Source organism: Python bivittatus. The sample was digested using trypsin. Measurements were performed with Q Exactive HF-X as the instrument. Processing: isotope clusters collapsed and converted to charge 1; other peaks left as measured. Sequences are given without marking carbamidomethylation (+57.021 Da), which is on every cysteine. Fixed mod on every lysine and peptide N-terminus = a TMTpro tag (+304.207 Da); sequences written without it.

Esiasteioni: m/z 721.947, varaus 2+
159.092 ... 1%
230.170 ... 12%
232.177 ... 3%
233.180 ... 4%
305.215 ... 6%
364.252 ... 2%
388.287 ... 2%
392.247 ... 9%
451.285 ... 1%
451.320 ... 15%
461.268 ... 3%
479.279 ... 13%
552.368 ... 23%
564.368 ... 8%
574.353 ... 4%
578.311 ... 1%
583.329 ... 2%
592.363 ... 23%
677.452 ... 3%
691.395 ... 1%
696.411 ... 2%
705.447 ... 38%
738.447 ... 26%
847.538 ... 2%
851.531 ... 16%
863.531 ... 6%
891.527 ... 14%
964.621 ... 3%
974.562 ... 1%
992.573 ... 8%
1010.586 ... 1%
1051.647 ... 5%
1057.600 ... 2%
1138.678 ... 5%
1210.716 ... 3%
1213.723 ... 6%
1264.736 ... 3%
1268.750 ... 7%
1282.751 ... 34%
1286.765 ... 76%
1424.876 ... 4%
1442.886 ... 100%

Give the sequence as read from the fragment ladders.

The precursor is at m/z 721.947, its charge is 2+, and its neutral mass is 1441.879 Da.

y-ion ladder, read starting at the C-terminus, from H2O plus a proton (19.018):
y1 451.320: +432.302 = K(+304.21)
y2 552.368: +101.048 = T
y3 738.447: +186.079 = W
y4 851.531: +113.084 = L/I
y5 964.621: +113.090 = L/I
y6 1051.647: +87.026 = S
Last y -> MH+ (whole peptide): 391.24 = S with the terminal +304.21

b series, reading in from the N-terminus, initial value a proton (1.007):
b1 392.247: +391.240 = S with the terminal +304.21
b2 479.279: +87.032 = S
b3 592.363: +113.084 = L/I
b4 705.447: +113.084 = L/I
b5 891.527: +186.080 = W
b6 992.573: +101.046 = T
Delta (MH+ - H2O - last b): 432.30 = K(+304.21)

The peptide comes out as SSILWTK, calculated mass 1441.879 Da. Note that the steps do not separate L from I.

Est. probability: 99%
Labelled peaks:
159.092 imm W
305.215 intact tag
364.252 a1
392.247 b1
451.285 a2
451.320 y1
461.268 b2-H2O
479.279 b2
552.368 y2
564.368 a3
574.353 b3-H2O
592.363 b3
677.452 a4
705.447 b4
738.447 y3
851.531 y4
863.531 a5
891.527 b5
964.621 y5
974.562 b6-H2O
992.573 b6
1051.647 y6
1442.886 prec